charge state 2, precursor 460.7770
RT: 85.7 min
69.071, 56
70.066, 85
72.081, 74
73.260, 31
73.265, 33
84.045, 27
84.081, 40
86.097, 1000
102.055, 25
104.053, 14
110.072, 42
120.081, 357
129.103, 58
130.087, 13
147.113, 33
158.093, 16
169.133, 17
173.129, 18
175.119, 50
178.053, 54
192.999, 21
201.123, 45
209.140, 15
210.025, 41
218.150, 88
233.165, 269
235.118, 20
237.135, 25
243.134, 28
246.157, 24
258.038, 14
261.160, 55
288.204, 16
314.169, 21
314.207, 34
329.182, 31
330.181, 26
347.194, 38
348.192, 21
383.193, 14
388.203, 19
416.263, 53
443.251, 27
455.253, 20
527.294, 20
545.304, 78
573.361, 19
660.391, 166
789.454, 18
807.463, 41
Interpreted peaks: 147.113 -> y1+ +K; 218.150 -> y2+ +A; 347.194 -> y3+ +E; 573.361 -> y5+ +IL; 660.391 -> y6+ +S; 807.463 -> y7+ +F; 261.160 -> b2+ +IF; 348.192 -> b3+ +S; 129.103 -> y1-H2O+; 130.087 -> y1-NH3+; 201.123 -> y2-NH3+; 329.182 -> y3-H2O+; 443.251 -> y4-NH3+; 789.454 -> y7-H2O+; 330.181 -> b3-H2O+; 233.165 -> a2+; 243.134 -> int LE; 314.169 -> int LEA; 314.207 -> int SIL; 84.045 -> imm(E-H2O); 84.081 -> imm(K-NH3); 86.097 -> imm(L/I); 102.055 -> imm(E); 120.081 -> imm(F)
Possible sequences:
1. IFSILEAK (confidence 99%)
Mods: none
Calculated monoisotopic mass: 919.5379 Da
Error: +1.7 ppm
Backbone bonds with an ion: 6 of 7
From protein: histidine--tRNA ligase (NEMVEDRAFT_v1g185216, A7S3F9)
Precursor neutral mass: 919.539 Da
Residues the ladder does not order: none

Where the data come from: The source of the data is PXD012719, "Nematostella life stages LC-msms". Biological source: Nematostella vectensis. The peptides come from proteins digested with trypsin. The mass spectrometer used was Q Exactive, with HCD as the fragmentation method.